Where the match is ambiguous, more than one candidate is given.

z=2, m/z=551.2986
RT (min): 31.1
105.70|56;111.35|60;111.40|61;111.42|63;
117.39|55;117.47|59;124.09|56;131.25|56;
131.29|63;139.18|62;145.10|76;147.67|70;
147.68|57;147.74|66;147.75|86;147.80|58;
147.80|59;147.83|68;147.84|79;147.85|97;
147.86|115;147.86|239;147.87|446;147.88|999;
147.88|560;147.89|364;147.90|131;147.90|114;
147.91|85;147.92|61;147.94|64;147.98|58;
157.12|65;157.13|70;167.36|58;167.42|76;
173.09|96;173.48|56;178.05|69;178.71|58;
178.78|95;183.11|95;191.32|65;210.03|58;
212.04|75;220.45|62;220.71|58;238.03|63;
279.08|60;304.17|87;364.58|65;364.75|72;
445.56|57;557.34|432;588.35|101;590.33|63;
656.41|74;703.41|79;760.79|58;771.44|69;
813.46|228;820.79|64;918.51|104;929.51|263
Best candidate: TAGTDVPATLR - 90%
Formula: C46H80N14O17; Mass error: +0.1 ppm; Explained intensity: 13%; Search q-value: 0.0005
Peak identities:
105.70|56 "none";111.35|60 "none";111.40|61 "none";111.42|63 "none";
117.39|55 "none";117.47|59 "none";124.09|56 "none";131.25|56 "none";
131.29|63 "none";139.18|62 "none";145.10|76 "a2";147.67|70 "none";
147.68|57 "none";147.74|66 "none";147.75|86 "none";147.80|58 "none";
147.80|59 "none";147.83|68 "none";147.84|79 "none";147.85|97 "none";
147.86|115 "none";147.86|239 "none";147.87|446 "none";147.88|999 "none";
147.88|560 "none";147.89|364 "none";147.90|131 "none";147.90|114 "none";
147.91|85 "none";147.92|61 "none";147.94|64 "none";147.98|58 "none";
157.12|65 "none";157.13|70 "none";167.36|58 "none";167.42|76 "none";
173.09|96 "b2";173.48|56 "none";178.05|69 "none";178.71|58 "none";
178.78|95 "none";183.11|95 "none";191.32|65 "none";210.03|58 "none";
212.04|75 "none";220.45|62 "none";220.71|58 "none";238.03|63 "none";
279.08|60 "none";304.17|87 "none";364.58|65 "none";364.75|72 "none";
445.56|57 "none";557.34|432 "y5";588.35|101 "none";590.33|63 "none";
656.41|74 "y6";703.41|79 "none";760.79|58 "none";771.44|69 "y7";
813.46|228 "none";820.79|64 "none";918.51|104 "none";929.51|263 "y9"

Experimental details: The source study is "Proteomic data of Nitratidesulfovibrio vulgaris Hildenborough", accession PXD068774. The sample derives from Nitratidesulfovibrio vulgaris str. Hildenborough. Recorded for this sample: strain: Hildenborough DSM 644; material: whole cell pellet; treatment: no sulfamethoxazole; dose: 0 µM; medium: hydrogen, acetate, sulfate; time: day 31, late stationary phase; extract: tryptic digest of crude extract. The proteins underwent trypsin digestion. Mass spectrometer Orbitrap Fusion, fragmentation HCD.